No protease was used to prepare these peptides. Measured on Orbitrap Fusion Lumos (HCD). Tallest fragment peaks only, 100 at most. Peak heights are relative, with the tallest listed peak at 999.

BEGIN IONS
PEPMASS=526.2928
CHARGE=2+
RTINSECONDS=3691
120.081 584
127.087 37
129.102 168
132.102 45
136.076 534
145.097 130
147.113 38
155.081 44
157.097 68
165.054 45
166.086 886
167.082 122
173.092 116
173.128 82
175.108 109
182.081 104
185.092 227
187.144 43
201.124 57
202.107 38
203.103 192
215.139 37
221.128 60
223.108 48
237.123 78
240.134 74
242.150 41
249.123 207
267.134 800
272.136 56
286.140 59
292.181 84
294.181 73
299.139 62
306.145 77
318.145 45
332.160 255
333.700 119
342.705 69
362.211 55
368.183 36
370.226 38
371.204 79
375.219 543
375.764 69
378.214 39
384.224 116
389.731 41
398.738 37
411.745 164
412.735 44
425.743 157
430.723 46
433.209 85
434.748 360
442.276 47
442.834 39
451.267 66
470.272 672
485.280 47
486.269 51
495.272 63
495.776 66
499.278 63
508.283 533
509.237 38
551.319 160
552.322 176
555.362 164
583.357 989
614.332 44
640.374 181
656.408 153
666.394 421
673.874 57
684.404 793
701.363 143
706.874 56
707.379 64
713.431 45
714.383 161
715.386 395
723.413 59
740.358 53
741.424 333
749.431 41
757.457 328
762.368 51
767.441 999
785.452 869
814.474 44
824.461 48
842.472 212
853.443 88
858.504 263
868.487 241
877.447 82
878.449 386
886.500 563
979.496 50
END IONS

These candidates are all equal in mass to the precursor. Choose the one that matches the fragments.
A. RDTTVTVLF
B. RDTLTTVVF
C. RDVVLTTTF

It is C, RDVVLTTTF. Matched b and y ions by option: 3 for A, 4 for B and 12 for C.

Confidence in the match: almost certain
Assigned peaks: y1 (166.086) | y2 (267.134) | y3 (368.183) | b2 (272.136) | b3 (371.204) | b4 (470.272) | b5 (583.357) | b5++ (292.181) | b6 (684.404) | b6++ (342.705) | b7 (785.452) | b8 (886.500) | y2-H2O (249.123) | b6-H2O (666.394) | b6-H2O++ (333.700) | b7-H2O (767.441) | b7-H2O++ (384.224) | b8-H2O (868.487) | b8-H2O++ (434.748) | a4 (442.276) | a5 (555.362) | a6 (656.408) | a7 (757.457) | a8 (858.504) | internal TT-CO (175.108) | internal TT-H2O (185.092) | internal LT-CO (187.144) | internal TT (203.103) | internal LT (215.139) | imm F (120.081)